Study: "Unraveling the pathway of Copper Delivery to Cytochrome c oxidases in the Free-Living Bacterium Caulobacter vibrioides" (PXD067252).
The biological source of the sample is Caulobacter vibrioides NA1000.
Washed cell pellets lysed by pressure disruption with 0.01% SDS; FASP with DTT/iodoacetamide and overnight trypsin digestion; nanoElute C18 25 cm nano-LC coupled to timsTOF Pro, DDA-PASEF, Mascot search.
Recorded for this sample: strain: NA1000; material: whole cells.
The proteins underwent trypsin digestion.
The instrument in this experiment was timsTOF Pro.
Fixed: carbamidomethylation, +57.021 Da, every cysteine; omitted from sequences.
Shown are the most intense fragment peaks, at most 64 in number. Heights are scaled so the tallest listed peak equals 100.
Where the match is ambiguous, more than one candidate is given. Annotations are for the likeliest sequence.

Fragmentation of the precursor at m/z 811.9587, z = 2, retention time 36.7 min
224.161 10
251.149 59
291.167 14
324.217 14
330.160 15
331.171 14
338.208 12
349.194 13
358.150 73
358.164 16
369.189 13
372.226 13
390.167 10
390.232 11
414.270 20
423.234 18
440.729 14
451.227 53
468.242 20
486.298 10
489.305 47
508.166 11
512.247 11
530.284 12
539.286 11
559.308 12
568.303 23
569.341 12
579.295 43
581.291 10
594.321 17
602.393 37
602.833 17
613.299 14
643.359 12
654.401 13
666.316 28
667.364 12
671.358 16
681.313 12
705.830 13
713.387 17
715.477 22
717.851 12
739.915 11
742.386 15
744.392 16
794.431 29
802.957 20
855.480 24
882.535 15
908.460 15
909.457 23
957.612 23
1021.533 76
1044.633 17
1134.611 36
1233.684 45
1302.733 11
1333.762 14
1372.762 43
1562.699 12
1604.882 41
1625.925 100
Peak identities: 291.167 = y3 +GSK; 390.232 = y4 +V; 489.305 = y5 +V; 602.393 = y6 +L; 715.477 = y7 +I; 957.612 = y9 +EL; 1044.633 = y10 +S; 1372.762 = y13 +AEQ; 251.149 = b2 +HL; 451.227 = b4 +AE; 579.295 = b5 +Q; 666.316 = b6 +S; 908.460 = b8 +EL; 1021.533 = b9 +I; 1134.611 = b10 +L; 1233.684 = b11 +V; 372.226 = y4-H2O; 559.308 = b10-NH3++; 423.234 = a4; 802.957 = precursor-H2O++
Suggested sequence: HLAEQSELILVVGSK
Probability correct: 0.99
Other candidates: none
Modified residues: none
Chemical formula: C72H123N19O23
Theoretical neutral mass: 1621.9039 Da
Precursor error: -0.7 ppm
Backbone bonds with an ion: 9 of 14
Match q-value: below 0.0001
Protein's organism: Caulobacter vibrioides
Observed mass: 1621.903 Da